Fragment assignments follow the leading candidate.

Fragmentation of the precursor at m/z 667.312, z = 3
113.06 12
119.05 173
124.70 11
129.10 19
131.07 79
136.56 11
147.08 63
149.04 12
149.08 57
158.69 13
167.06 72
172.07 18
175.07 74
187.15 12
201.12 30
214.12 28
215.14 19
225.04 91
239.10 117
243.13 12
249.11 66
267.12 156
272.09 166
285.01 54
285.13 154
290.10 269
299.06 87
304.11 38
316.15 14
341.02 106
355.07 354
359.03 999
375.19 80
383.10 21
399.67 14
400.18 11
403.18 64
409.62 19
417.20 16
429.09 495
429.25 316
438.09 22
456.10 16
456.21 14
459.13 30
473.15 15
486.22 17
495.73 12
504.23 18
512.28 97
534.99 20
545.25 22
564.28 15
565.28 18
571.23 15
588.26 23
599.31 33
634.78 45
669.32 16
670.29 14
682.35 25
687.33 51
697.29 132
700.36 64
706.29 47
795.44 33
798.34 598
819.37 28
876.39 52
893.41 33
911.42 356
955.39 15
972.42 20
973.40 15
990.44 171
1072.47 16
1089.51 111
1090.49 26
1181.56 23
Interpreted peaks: y4+ 429.25, y6+ +ST[Phospho] 697.29, y7+ +T 798.34, y7++ 399.67, y8+ +L 911.42, y8++ 456.21, y11+ +GNV 1181.56, b2+ +SS 175.07, b3+ +D 290.10, b4+ +I 403.18, b5+ +T 504.23, b7+ +SD 706.29, b8+ +L 819.37, b9+ +G 876.39, b10+ +N 990.44, b11+ +V 1089.51, y1-H2O+ 129.10, y2-NH3+ 201.12, y5-H3PO4+ 512.28, y6-H3PO4+ 599.31, y7-H3PO4+ 700.36, y8-H2O+ 893.41, b3-H2O+ 272.09, b5-H2O+ 486.22, b10-H2O+ 972.42, b10-NH3+ 973.40, b11-NH3+ 1072.47, a2+ 147.08, a4+ 375.19, int(GN) 172.07, int(IT-CO) 187.15, int(NV) 214.12, int(IT) 215.14, int(TSD) 304.11, int(SDI) 316.15, int(DLGN) 400.18, int(SDIT) 417.20
Interpretation: SSDITSDLGNVLTST[Phospho]PNAK
Confidence in the match: 0.85
Could also be: SSDITSDLGNVLTS[Phospho]TPNAK, probability 0.10
Modifications: phosphorylation on T15
Molecular formula: C79H135N22O36P
Calculated monoisotopic mass: 1998.9147 Da
Share of listed intensity explained: 46%
Backbone bonds with an ion: 12 of 18
Measured neutral mass: 1998.914 Da

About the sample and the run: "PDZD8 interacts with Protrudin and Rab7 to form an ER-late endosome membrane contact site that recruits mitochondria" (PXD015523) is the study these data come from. Organism: Homo sapiens. Recorded for this sample: strain: HCT116; material: cells; treatment: DSP crosslinking; extract: immunoprecipitation, on-bead tryptic digest. Enzyme: trypsin. The data come from Q Exactive Plus. The peak lists were processed by MaxQuant, which moves fragments of known charge to their 1+ m/z.